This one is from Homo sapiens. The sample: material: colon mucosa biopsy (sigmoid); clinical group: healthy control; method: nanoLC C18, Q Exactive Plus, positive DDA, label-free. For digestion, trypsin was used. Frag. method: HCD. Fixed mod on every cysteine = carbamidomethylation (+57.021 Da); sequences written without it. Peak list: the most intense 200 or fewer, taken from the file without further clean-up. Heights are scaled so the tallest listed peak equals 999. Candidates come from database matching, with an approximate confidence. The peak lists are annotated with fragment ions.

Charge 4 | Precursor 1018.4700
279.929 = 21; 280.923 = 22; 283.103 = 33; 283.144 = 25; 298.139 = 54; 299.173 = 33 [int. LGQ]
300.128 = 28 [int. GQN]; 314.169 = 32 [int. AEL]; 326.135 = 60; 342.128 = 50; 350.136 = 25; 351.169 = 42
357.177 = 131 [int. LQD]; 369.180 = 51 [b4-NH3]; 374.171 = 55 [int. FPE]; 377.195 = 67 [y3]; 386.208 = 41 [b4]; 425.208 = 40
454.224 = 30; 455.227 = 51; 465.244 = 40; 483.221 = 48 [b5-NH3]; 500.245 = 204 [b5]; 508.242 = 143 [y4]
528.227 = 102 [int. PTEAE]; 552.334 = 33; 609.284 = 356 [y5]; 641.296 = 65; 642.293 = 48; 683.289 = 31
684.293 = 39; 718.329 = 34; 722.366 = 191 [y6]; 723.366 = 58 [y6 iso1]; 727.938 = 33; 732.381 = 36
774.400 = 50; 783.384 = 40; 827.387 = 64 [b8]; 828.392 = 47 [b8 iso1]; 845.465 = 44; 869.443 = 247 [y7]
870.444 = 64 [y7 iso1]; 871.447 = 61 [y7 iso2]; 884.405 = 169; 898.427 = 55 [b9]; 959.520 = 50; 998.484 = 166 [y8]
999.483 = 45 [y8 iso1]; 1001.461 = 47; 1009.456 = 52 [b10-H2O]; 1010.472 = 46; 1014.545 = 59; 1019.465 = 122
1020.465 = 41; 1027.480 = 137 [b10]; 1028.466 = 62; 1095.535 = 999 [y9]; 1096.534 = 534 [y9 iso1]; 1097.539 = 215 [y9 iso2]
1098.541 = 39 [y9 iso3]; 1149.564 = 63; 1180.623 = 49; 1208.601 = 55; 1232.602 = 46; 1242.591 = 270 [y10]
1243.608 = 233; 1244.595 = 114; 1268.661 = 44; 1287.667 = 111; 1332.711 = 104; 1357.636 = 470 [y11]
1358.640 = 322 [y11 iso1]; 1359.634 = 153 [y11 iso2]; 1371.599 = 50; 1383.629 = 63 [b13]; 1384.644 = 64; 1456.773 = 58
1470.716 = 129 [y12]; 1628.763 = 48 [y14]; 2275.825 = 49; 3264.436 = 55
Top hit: SLGQNPTEAELQDMINEVDADGNGTIDFPEFLTMMAR selected as M+1
Conf.: 75%
Close rivals: SLGQNPTEAELQDMINEVDADGN[Deamidated]GTIDFPEFLTMMAR (10%)